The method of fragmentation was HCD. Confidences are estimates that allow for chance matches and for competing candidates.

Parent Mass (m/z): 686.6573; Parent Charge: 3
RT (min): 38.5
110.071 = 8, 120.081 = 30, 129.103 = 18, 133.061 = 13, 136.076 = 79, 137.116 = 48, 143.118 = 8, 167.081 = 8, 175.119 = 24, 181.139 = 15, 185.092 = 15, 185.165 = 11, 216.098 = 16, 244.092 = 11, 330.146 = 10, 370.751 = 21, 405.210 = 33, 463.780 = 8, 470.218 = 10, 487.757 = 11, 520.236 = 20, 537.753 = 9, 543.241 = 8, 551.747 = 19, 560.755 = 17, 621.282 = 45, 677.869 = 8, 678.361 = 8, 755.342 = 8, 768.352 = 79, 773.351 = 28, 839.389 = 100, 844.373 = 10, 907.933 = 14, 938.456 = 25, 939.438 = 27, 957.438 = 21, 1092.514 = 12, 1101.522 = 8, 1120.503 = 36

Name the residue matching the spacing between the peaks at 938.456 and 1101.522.
Taking the difference yields 163.066, in agreement with tyrosine (Y), residue mass 163.063.

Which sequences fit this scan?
{"DQGNRTTPSYVAFTDTER": "99%"}

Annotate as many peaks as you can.
- 120.081: Imm-F
- 136.076: Imm-Y
- 167.081: internal-PS-H2O
- 175.119: y1
- 185.092: internal-PS
- 216.098: a2
- 244.092: b2
- 405.210: y3
- 470.218: b9-H2O++
- 520.236: y4
- 551.747: b10-H2O++
- 560.755: b10++
- 621.282: y5
- 755.342: b7-H2O
- 768.352: y6
- 773.351: b7
- 839.389: y7
- 907.933: y16++
- 938.456: y8
- 957.438: b9
- 1092.514: a10
- 1101.522: y9
- 1120.503: b10

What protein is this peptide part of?
Heat shock-related 70 kDa protein 2 (HSPA2, P54652), residues 33 to 50 (not unique: other genes encoding it, 6).

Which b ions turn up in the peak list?
b2, b7, b9 and b10.